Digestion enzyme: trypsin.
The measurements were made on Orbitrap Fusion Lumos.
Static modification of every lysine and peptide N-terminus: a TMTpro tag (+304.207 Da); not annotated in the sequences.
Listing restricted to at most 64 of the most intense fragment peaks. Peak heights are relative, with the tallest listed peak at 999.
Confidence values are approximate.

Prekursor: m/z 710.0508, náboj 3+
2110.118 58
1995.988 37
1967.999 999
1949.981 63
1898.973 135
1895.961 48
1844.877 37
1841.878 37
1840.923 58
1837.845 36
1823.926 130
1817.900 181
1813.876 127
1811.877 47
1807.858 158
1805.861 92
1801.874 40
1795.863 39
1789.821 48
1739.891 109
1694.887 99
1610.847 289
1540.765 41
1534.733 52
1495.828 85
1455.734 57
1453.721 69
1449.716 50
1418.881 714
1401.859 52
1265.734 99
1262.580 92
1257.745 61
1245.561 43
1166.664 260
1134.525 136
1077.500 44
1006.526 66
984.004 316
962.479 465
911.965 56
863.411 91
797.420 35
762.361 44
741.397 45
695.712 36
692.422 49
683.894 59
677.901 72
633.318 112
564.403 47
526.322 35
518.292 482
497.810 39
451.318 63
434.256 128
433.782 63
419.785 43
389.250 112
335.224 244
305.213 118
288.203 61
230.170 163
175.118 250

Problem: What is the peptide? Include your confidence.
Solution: EKQGDVTEDETIR
Confidence: firm, 99%

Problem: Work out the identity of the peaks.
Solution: {"175.118": "y1 +R", "288.203": "y2 +I", "389.250": "y3 +T", "518.292": "y4 +E", "633.318": "y5 +D", "762.361": "y6 +E", "863.411": "y7 +T", "962.479": "y8 +V", "1077.500": "y9 +D", "1134.525": "y10 +G", "1262.580": "y11 +Q", "1694.887": "y12 +K", "434.256": "b1 +E", "433.782": "b2²⁺ +K", "497.810": "b3²⁺ +Q", "526.322": "b4²⁺ +G", "1166.664": "b5 +D", "1265.734": "b6 +V", "683.894": "b7²⁺ +T", "1495.828": "b8 +E", "1610.847": "b9 +D", "1739.891": "b10 +E", "1840.923": "b11 +T", "1245.561": "y11-NH3", "797.420": "b9-NH3²⁺", "1823.926": "b11-NH3", "911.965": "b11-H2O²⁺", "305.213": "tag ion"}

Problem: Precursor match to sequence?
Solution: The expected m/z is 710.0508, making the error 0.0 ppm.

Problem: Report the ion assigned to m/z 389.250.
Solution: m/z 389.250 is due to y3, that is, the last 3 residues (TIR), charge 1+.